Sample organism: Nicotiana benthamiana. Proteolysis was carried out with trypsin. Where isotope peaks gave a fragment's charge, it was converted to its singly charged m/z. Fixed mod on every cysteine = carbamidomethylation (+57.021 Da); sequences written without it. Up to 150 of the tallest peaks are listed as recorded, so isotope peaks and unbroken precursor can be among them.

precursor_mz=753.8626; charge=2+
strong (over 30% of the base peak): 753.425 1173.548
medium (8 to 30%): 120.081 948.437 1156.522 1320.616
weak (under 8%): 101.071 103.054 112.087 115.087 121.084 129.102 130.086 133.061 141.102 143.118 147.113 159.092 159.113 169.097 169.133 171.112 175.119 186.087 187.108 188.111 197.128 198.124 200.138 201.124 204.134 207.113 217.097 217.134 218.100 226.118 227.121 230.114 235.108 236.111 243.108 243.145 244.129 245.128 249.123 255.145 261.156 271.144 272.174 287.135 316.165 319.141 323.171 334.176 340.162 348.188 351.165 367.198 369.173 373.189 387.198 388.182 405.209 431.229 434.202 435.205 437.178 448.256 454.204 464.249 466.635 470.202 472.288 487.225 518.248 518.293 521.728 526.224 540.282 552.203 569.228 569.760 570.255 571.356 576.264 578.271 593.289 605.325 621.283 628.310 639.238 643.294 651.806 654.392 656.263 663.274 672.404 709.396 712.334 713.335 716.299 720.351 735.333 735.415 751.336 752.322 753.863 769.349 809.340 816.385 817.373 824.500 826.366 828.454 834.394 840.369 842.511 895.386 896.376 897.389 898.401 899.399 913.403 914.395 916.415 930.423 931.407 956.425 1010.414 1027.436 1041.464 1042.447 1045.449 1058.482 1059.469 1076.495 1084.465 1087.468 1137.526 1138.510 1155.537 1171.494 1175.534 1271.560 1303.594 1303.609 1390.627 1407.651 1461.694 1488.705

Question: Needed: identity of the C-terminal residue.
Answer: That is lysine (K).

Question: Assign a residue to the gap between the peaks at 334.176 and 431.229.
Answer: Taking the difference yields 97.053, in agreement with proline (P), residue mass 97.053.

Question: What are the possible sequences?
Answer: VSFPQNNDSLGSNK, 99%

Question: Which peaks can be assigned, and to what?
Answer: 147.11 y1, 261.16 y2, 348.19 y3, 405.21 y4, 518.29 y5, 605.33 y6, 720.35 y7, 834.39 y8, 948.44 y9, 1076.50 y10, 1173.55 y11, 1320.62 y12, 1407.65 y13, 187.11 b2, 334.18 b3, 431.23 b4, 129.10 y1-18, 130.09 y1-17, 243.15 y2-18, 244.13 y2-17, 387.20 y4-18, 388.18 y4-17, 816.39 y8-18, 817.37 y8-17, 930.42 y9-18, 931.41 y9-17, 1058.48 y10-18, 1059.47 y10-17, 1155.54 y11-18, 1156.52 y11-17, 578.27 y11-18^2+, 1303.59 y12-17, 651.81 y12-18^2+, 1390.63 y13-17, 169.10 b2-18, 316.17 b3-18, 159.11 a2, 753.86 prec^2+, 143.12 int LG-28, 171.11 int LG, 198.12 int PQ-28, 201.12 int SL, 207.11 int SF-28, 217.10 int SF-18, 217.13 int FP-28, 226.12 int PQ, 235.11 int SF, 243.11 int QN, 245.13 int FP, 340.16 int PQN, 373.19 int FPQ, 454.20 int PQNN, 569.23 int PQNND, 656.26 int PQNNDS, 101.07 imm Q, 120.08 imm F, 121.08 imm F 13C, 188.11 b2 13C, 218.10 int SF-18 13C, 227.12 int PQ 13C, 236.11 int SF 13C

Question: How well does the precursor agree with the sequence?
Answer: From the calculated m/z, 753.8628, an error of -0.3 ppm follows.

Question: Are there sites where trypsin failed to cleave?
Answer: No.

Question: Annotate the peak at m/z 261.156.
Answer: The ion y2 gives the peak at m/z 261.156; it corresponds to the last 2 residues (NK), charge 1+.